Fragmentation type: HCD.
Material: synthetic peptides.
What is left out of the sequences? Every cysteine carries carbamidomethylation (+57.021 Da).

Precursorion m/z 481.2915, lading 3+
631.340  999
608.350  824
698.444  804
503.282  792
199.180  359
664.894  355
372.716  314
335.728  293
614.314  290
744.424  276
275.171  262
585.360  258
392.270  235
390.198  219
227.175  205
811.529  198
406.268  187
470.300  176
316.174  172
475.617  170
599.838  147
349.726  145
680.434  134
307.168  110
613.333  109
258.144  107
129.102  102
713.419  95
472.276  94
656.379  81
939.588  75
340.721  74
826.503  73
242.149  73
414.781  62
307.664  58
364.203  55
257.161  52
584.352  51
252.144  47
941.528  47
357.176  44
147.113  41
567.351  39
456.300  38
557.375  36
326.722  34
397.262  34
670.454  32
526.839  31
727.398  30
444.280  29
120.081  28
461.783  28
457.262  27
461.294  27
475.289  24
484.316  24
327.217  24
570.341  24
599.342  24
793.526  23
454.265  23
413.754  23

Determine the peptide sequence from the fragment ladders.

A precursor at m/z 481.2915 with charge 3+ means a neutral mass of 1440.853 Da.

Beginning at water plus a proton (19.018), read the y ions from the C-terminus:
y1 147.113: +128.095 = K
y2 275.171: +128.058 = Q
y3 390.198: +115.027 = D
y4 503.282: +113.084 = L/I
y5 631.340: +128.058 = Q
y6 744.424: +113.084 = L/I
Mass difference, last y ion to MH+: 697.44 = a stretch that the mass alone does not identify

b-ion ladder, read starting at the N-terminus, from a single proton (1.007):
b2 227.175: +226.168 = perhaps L/I + L/I
b4 484.316: +257.141 = a gap (could be E + K, or R + T, in either order)
b5 585.360: +101.044 = T
b6 698.444: +113.084 = L/I
b7 811.529: +113.085 = L/I
b8 939.588: +128.059 = Q

These steps get as far as <gap 226.168><gap 257.141>TLLQLDQK, leaving the gaps open. L is written for L/I.

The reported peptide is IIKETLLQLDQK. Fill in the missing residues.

226.168 Da is II, whose residues add up to 226.168.
257.141 Da is KE, whose residues add up to 257.138.
Peptide mass: 1440.855 Da (calculated).

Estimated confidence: high, 99%
Interpreted peaks: y1 = 147.113, y2 = 275.171, y3 = 390.198, y4 = 503.282, y4(2+) = 252.144, y5 = 631.340, y5(2+) = 316.174, y6 = 744.424, y6(2+) = 372.716, y10(2+) = 608.350, y11(2+) = 664.894, b2 = 227.175, b4 = 484.316, b5 = 585.360, b6 = 698.444, b6(2+) = 349.726, b7 = 811.529, b7(2+) = 406.268, b8 = 939.588, b8(2+) = 470.300, b9(2+) = 526.839, b10(2+) = 584.352, y1-18 = 129.102, y2-18 = 257.161, y2-17 = 258.144, y5-18 = 613.333, y5-17 = 614.314, y5-18(2+) = 307.168, y5-17(2+) = 307.664, y6-17 = 727.398, y6-17(2+) = 364.203, y8-17 = 941.528, y10-18(2+) = 599.342, y10-17(2+) = 599.838, y11-17(2+) = 656.379, b5-18 = 567.351, b6-18 = 680.434, b6-18(2+) = 340.721, b7-18(2+) = 397.262, b8-18(2+) = 461.294, b8-17(2+) = 461.783, a2 = 199.180, a6 = 670.454, precursor-18(3+) = 475.289, precursor-17(3+) = 475.617, int. LQ = 242.149, int. QLD = 357.176, int. ETLL = 457.262, int. IKET = 472.276